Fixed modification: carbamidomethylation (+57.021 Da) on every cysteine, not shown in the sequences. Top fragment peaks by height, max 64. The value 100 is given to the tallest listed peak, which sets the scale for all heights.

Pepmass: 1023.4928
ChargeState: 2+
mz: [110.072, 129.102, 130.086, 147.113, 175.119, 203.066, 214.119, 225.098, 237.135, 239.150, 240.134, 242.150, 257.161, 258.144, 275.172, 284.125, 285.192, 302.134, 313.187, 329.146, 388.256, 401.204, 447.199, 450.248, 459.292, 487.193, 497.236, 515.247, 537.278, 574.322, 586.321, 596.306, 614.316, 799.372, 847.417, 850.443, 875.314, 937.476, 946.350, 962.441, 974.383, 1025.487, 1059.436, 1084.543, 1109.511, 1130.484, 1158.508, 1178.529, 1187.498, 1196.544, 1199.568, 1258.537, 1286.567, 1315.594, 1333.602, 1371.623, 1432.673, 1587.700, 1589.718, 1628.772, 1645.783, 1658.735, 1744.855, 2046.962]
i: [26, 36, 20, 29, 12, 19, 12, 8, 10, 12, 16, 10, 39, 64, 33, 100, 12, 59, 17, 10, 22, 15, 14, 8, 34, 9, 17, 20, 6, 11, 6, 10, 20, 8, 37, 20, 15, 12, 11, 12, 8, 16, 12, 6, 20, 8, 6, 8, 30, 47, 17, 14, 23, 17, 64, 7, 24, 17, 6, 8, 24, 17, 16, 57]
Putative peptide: DSVVGGVVHSFDGSEDALQK (near certain, 99%)
Modifications: none; Theoretical neutral mass: 2044.9702 Da; Mass error: +0.4 ppm; Cleavages seen: 15 of 19; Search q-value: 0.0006; Protein match: Deoxyribonuclease TATDN1 (SFRICE_003105, A0A2H1VER8); Species: Spodoptera frugiperda; Order taken from the database: D1-S2, G13-E15
Peak assignments:
284.13  b3-H2O
258.14  y2-NH3
1333.60  y12
302.13  b3
1196.54  y11
257.16  y2-H2O
847.42  y8
129.10  y1-H2O
459.29  y4
275.17  y2
147.11  y1
110.07  immonium H
1645.78  y16
1432.67  y13
388.26  y3
850.44  b9
614.32  b7
130.09  y1-NH3
1109.51  y10
515.25  b6
203.07  b2
1199.57  b12
313.19  ALQ internal
497.24  b6-H2O
1658.74  b17
1315.59  y12-H2O
1587.70  b16
1744.86  y17
401.20  b4
962.44  y9
214.12  VGG internal
937.48  b10
574.32  y5
596.31  b7-H2O
242.15  LQ internal
237.14  VH internal
487.19  HSFD internal
225.10  HS internal
1178.53  y11-H2O
586.32  a7
1084.54  b11

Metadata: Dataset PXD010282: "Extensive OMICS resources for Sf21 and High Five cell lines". Species listed for the study: Spodoptera frugiperda and Trichoplusia ni. Sample details: strain: Sf21; material: cells; extract: tryptic peptides, high pH reversed-phase prefractionated; method: MaxQuant Andromeda peak list, HCD FTMS. The protease used was trypsin. Processing: isotope clusters collapsed and converted to charge 1; other peaks left as measured.